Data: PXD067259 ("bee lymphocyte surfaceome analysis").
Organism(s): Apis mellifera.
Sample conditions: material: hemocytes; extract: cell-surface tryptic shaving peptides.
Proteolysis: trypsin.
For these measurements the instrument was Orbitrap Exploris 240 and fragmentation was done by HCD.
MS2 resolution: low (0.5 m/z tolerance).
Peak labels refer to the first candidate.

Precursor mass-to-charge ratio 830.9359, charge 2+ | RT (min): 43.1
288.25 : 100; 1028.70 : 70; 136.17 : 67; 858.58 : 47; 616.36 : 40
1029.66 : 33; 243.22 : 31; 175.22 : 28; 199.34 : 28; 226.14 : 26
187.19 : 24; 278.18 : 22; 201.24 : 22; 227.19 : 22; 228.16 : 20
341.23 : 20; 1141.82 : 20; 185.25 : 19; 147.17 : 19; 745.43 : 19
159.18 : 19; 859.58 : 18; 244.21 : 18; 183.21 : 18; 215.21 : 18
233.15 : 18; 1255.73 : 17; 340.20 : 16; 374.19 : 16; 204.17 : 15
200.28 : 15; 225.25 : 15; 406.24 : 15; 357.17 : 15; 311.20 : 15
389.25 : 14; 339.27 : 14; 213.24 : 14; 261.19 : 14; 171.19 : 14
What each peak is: 175.22 is y1, 288.25 is y2, 745.43 is y7, 858.58 is y8, 1028.70 is y10, 1141.82 is y11, 1255.73 is y12, 278.18 is b2, 406.24 is b3, 261.19 is b2-NH3, 389.25 is b3-NH3, 616.36 is y6 or b5-NH3, 859.58 is y8 isotope, 1029.66 is y10 isotope
Ranked matches: {"YNQNLGILEGVGDLR": "99%"}
Mods: none | Chemical formula: C72H117N21O24 | Precursor mass error: -0.5 ppm | Intensity explained: 46% | Bonds covered: 8 of 14 | Protein's organism: Apis mellifera